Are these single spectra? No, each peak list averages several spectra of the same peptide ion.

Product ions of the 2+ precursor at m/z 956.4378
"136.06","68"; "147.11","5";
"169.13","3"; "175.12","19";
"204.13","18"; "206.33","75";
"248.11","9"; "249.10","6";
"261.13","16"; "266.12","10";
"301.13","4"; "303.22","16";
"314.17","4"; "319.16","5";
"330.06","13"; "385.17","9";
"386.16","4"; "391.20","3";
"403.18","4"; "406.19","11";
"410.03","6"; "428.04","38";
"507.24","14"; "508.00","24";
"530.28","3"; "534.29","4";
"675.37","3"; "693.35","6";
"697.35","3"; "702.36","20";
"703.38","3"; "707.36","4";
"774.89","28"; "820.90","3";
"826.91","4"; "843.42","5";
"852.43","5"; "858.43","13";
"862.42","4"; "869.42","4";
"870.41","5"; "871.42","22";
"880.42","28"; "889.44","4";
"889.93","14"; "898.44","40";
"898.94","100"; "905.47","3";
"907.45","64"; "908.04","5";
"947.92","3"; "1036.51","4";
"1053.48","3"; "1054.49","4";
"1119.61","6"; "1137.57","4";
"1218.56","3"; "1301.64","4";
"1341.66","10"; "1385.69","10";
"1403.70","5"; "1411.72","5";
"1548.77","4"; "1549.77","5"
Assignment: QHHYETIVMGAS(ph)FRR, fairly confident, 95%
Matched intensity: 24%
Bonds covered: 3 of 14
Source protein: Transaldolase A (talA, P0A867)
Residues: 214-228
Taxon: Escherichia coli
What each peak is:
907.45	precursor-H3PO4++
774.89	y13-H3PO4++
175.12	y1+
507.24	int YETI
266.12	b2+
385.17	b3-H2O+
248.11	b2-H2O+
1119.61	y10-H3PO4+
249.10	b2-NH3+
843.42	y14-H3PO4++
1411.72	y12-H3PO4+
1549.77	y13-H3PO4+ isotope
403.18	b3+
869.42	b14++
1548.77	y13-H3PO4+
386.16	b3-NH3+
947.92	precursor-NH3++
905.47	y8-H3PO4+
675.37	y6-H3PO4+

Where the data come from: Sampled organism(s): Escherichia coli. The spectra were recorded with HCD fragmentation.